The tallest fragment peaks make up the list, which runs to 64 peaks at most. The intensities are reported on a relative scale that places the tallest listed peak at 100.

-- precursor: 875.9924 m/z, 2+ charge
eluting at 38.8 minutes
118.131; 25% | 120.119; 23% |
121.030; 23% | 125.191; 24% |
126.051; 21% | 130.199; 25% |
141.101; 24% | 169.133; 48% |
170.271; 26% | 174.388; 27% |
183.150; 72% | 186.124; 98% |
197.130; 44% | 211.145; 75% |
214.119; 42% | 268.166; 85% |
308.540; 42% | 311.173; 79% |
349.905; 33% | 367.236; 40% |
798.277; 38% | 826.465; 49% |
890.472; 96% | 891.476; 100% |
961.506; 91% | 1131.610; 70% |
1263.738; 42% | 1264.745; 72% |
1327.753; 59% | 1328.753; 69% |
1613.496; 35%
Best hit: NVPIPVAVAPTLDM(+15.99)GLK [probable]
Calculated mass: 1749.9699 Da
Mass error: +0.2 ppm
Intensity explained: 58%
Bond coverage: 6 of 16
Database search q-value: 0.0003
Stretches of unproven order: N1-V2, P5-V6, A7-V8, P10-K17
Peak annotations:
- a2, 186.124
- b2, 214.119
- internal-PVA, 268.166
- b3, 311.173
- internal-PVAV, 367.236
- y8-CH4SO, 826.465
- y8, 890.472
- y8 isotope, 891.476
- y9, 961.506
- y11, 1131.610
- y13-CH4SO, 1263.738
- y13, 1327.753
- y13 isotope, 1328.753

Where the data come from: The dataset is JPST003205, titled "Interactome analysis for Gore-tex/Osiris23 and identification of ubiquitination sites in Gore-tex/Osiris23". Species sampled: Drosophila melanogaster. Sample conditions: strain: Schneider 2 (S2) cells; material: cultured cells; medium: Sf-900II serum-free medium. The peptides come from proteins digested with trypsin.